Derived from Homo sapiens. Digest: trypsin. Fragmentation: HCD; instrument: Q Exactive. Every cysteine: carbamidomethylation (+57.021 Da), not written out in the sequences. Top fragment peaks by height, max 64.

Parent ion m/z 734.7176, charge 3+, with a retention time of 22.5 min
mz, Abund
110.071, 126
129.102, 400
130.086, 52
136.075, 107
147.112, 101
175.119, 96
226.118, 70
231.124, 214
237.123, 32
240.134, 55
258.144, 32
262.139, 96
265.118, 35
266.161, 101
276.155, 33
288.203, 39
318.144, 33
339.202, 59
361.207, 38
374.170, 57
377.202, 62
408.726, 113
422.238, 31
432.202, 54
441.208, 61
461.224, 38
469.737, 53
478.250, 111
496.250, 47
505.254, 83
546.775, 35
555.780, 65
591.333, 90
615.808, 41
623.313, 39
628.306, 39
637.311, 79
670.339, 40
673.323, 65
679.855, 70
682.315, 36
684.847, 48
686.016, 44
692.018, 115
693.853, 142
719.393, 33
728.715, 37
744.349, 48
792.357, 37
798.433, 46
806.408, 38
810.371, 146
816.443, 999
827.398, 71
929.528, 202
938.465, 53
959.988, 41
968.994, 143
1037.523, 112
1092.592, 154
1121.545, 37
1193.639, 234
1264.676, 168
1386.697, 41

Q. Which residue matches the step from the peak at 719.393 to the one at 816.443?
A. Gap: 97.050 | Match: proline (P) | Residue mass: 97.053

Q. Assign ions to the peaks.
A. {"y7": 816.443, "y1-H2O": 129.102, "y10": 1193.639, "y8": 929.528, "y11": 1264.676, "y9": 1092.592, "b7": 810.371, "y17²⁺": 968.994, "b12²⁺": 693.853, "immonium H": 110.071, "y18³⁺": 692.018, "y7²⁺": 408.726, "y18²⁺": 1037.523, "y4": 478.250, "immonium Y": 136.075, "y1": 147.112, "b2": 266.161, "y5": 591.333, "b9²⁺": 505.254, "b11²⁺": 637.311, "internal PQ": 226.118, "b10²⁺": 555.780, "y3": 377.202, "internal LPQ": 339.202, "b8": 938.465, "b8²⁺": 469.737, "y1-NH3": 130.086, "b12-H2O²⁺": 684.847, "b9-H2O²⁺": 496.250, "y7-H2O": 798.433, "b12": 1386.697, "y17-H2O²⁺": 959.988, "internal PQLTTE": 670.339, "b11-H2O²⁺": 628.306, "b14²⁺": 806.408, "y4-NH3": 461.224, "b7-H2O": 792.357, "prec-H2O³⁺": 728.715, "b6": 682.315, "internal TY": 265.118, "b10-H2O²⁺": 546.775, "y6": 719.393, "y2": 276.155, "y2-H2O": 258.144, "internal TY-CO": 237.123}

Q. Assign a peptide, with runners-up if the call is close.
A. KHGTEEQKATYLPQLTTEK - firm